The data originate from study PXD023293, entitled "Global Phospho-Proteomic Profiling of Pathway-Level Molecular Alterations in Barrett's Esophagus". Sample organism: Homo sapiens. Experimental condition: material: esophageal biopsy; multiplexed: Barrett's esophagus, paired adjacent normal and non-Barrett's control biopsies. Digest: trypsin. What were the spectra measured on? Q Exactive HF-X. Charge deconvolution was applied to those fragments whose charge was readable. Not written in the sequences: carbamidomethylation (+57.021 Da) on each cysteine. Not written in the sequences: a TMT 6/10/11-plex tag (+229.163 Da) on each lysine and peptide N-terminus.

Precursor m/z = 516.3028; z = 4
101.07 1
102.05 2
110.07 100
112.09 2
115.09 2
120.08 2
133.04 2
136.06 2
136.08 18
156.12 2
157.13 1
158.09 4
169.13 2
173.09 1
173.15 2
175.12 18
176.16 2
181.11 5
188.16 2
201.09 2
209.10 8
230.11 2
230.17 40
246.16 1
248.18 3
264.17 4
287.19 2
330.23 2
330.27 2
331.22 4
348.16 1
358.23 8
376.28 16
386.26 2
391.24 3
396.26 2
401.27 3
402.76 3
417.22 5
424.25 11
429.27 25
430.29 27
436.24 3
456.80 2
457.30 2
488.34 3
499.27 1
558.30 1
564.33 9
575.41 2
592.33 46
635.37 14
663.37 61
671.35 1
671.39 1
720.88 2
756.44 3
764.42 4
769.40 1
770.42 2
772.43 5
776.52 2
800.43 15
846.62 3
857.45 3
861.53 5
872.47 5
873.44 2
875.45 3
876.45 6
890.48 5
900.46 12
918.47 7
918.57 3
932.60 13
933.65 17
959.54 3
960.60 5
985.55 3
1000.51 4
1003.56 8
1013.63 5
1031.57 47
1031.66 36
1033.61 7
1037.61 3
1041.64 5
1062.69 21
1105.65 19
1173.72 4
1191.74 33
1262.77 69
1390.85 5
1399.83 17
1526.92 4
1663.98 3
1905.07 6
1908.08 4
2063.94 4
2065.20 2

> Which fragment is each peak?
immonium E = 102.05, immonium H = 110.07, immonium Y = 136.08, internal AE-28 = 173.09, internal AH-28 = 181.11, internal AE = 201.09, internal AH = 209.10, tag ion = 230.17, b1 = 287.19, a2 = 330.23, b2 = 358.23, y1 = 376.28, a3 = 401.27, b3 = 429.27, b7^2 = 436.24, a4 = 564.33, b4 = 592.33, a5 = 635.37, b5 = 663.37, a6 = 772.43, b6 = 800.43, y3 = 846.62, y4 = 933.65, b8 = 1000.51, y5 = 1062.69, y6-18 = 1173.72, y6 = 1191.74, y7 = 1262.77, y8 = 1399.83

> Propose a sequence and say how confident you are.
1) GAAYAHAEESIKK | 0.99

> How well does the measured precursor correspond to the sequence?
-0.3 ppm, based on a calculated m/z of 516.3030.

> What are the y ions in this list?
y1, y3, y4, y5, y6, y7 and y8.